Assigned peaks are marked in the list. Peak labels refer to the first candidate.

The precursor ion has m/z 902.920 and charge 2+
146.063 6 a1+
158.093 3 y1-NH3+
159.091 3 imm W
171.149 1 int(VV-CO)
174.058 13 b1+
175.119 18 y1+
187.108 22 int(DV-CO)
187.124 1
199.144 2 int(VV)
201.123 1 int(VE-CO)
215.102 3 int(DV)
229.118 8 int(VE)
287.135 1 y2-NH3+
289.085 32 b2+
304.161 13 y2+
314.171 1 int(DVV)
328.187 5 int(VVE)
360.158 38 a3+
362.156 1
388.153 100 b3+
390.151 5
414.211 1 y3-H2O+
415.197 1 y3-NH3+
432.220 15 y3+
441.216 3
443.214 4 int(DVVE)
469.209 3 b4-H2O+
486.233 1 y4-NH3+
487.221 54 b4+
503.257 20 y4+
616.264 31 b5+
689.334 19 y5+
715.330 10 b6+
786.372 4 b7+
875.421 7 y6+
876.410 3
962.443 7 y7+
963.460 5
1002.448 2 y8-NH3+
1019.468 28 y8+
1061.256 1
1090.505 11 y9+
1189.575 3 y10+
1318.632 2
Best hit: [Acetyl]-MDVVEVAGSWWAQER
Probability: 99%
Chemical formula: C80H117N21O25S | Calculated mass: 1803.8250 Da | Backbone bonds with an ion: 14 of 14

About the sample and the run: The sample is from Homo sapiens. Enzyme used for proteolysis: trypsin. The fragments were produced by HCD.